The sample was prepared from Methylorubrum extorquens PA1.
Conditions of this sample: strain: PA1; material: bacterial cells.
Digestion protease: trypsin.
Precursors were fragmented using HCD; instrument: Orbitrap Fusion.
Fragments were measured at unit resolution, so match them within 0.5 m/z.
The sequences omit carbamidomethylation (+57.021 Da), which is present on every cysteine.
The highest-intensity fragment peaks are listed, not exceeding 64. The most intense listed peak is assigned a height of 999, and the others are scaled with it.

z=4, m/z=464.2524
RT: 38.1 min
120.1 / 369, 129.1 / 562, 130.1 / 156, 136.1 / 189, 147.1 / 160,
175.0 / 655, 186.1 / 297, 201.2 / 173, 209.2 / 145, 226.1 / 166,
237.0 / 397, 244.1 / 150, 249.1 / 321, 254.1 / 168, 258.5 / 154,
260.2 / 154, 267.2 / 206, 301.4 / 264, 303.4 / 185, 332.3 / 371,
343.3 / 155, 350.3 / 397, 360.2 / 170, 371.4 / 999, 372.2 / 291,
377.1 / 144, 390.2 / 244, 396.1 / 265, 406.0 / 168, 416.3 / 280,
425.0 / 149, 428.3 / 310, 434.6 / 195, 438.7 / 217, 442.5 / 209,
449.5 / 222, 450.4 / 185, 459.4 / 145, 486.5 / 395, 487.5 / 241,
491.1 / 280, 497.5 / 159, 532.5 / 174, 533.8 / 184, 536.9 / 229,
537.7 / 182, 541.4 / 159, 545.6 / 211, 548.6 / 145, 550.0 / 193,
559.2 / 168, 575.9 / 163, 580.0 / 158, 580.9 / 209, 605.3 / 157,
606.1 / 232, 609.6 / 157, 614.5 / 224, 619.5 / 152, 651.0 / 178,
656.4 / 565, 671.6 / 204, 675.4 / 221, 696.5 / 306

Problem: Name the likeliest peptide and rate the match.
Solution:
1) HVLVTSGPTHEPIDPVR (99%)

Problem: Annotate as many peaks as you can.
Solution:
ion	m/z
y1	175.0
a2	209.2
b2	237.0
b3-H2O	332.3
b3	350.3
y3	371.4
y3 13C	372.2
b4	449.5
y4	486.5
y9^2+ or b5-H2O	532.5
b11^2+	580.0
y10^2+	580.9
y11^2+	609.6
b6-H2O or b12-H2O^2+	619.5
y6	696.5

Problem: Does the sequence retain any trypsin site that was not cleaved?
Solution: No missed sites.